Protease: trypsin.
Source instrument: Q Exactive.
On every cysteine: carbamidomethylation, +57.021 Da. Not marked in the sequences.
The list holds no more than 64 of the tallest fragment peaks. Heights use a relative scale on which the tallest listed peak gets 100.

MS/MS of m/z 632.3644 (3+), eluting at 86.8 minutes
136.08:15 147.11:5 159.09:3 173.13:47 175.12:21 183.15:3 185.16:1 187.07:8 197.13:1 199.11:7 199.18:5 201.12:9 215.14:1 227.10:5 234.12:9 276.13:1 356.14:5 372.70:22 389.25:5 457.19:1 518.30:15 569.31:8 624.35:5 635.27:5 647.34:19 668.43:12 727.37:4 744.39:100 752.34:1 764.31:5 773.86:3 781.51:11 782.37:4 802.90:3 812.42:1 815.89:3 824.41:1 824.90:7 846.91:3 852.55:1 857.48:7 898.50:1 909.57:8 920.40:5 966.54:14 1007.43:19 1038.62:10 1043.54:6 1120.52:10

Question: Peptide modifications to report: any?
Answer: The answer is no.

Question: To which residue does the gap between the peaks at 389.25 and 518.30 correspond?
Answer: The gap amounts to 129.05; the matching residue is glutamate (E) at residue mass 129.04.

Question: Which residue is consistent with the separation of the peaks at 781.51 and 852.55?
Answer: With a residue mass of 71.04, alanine (A) matches the gap of 71.04.

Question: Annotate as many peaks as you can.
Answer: 175.12: y1, 389.25: y3, 518.30: y4, 647.34: y5, 744.39: y6, 372.70: y6^2, 857.48: y7, 1043.54: y9, 668.43: b6, 781.51: b7, 852.55: b8, 909.57: b9, 1038.62: b10, 727.37: y6-17, 187.07: internal-GE, 197.13: internal-TI-18, 199.11: internal-PE-28, 215.14: internal-TI, 227.10: internal-PE, 356.14: internal-PEE, 457.19: internal-PEET

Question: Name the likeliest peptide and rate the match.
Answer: KLLLEALAGELPEETIR
Confidence in the match: 99%
Probably mixed in: NFFQQIISGVEYCHR [z=3] - 635.27: y4, 764.31: y5, 1007.43: y8, 1120.52: y9